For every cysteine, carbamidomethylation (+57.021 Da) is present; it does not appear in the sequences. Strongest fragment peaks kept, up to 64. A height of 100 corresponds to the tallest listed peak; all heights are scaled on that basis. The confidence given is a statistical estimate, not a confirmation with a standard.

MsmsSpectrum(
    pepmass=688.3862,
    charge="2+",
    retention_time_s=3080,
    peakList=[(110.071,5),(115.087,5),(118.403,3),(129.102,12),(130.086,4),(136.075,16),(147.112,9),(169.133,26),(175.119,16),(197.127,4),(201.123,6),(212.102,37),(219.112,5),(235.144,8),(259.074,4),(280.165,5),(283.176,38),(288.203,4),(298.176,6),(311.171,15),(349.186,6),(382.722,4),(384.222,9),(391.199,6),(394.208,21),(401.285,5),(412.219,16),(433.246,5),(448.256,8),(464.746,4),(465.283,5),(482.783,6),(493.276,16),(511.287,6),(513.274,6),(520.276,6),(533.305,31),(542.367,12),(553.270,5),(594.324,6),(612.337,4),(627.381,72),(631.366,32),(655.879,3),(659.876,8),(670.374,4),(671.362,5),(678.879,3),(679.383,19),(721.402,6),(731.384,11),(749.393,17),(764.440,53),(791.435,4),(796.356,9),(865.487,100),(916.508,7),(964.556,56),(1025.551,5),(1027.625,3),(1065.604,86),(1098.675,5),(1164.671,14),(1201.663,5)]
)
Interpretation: GGPVTVTHPEIIR (99%)
Molecular formula: C61H102N18O18; Error: -3.0 ppm; Cleavages seen: 11 of 12
Identified fragments:
110.071	Imm-H
169.133	internal-PV-CO
175.119	y1
197.127	internal-PV
201.123	internal-VT
212.102	b3
280.165	internal-PVT-H2O
283.176	a4
288.203	y2
298.176	internal-PVT
311.171	b4
382.722	y6++
384.222	a5
394.208	b5-H2O
401.285	y3
412.219	b5
433.246	y7++
482.783	y8++
493.276	b6-H2O
511.287	b6
533.305	y9++
594.324	b7-H2O
612.337	b7
627.381	y5
631.366	y11++
659.876	y12++
679.383	prec-H2O++
721.402	a8
731.384	b8-H2O
749.393	b8
764.440	y6
865.487	y7
964.556	y8
1065.604	y9
1164.671	y10
1201.663	b12

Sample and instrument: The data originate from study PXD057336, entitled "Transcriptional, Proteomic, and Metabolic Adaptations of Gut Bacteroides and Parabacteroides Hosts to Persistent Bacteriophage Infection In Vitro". Digestion: trypsin. Instrument used: Orbitrap Exploris 480. Fragmentation used: HCD.